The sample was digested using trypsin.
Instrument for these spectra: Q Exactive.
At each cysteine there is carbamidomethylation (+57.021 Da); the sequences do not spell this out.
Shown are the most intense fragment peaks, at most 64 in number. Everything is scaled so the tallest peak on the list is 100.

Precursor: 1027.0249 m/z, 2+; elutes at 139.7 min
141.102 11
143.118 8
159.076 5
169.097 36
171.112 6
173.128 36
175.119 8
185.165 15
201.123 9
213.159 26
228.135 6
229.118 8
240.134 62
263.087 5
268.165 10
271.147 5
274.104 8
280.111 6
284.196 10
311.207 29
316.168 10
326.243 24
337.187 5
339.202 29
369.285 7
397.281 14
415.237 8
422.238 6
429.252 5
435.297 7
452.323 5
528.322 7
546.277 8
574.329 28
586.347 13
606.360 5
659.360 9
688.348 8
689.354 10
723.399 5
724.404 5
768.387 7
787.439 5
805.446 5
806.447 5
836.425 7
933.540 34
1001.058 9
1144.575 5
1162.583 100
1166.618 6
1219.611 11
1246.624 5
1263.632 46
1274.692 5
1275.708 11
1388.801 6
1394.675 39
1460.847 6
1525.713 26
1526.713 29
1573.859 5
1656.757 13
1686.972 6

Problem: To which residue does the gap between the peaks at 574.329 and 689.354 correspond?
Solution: They sit 115.025 apart, and that matches aspartate (D) (residue mass 115.027).

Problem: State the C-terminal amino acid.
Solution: Arginine (R)

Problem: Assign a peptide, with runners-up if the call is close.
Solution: LVLAMMMTPTQFDASQLR
Match probability: 0.90
Alternative assignments: none close

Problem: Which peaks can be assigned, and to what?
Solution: 159.08 int AS | 175.12 y1 | 185.17 a2 | 213.16 b2 | 263.09 int MM | 274.10 int DAS | 284.20 int VLA | 316.17 int LAM | 326.24 b3 | 369.29 a4 | 397.28 b4 | 415.24 int VLAM | 528.32 b5 | 574.33 y5 | 659.36 b6 | 689.35 y6 | 836.43 y7 | 1144.58 y10-H2O | 1162.58 y10 | 1263.63 y11 | 1394.68 y12 | 1525.71 y13 | 1526.71 y13 iso1 | 1656.76 y14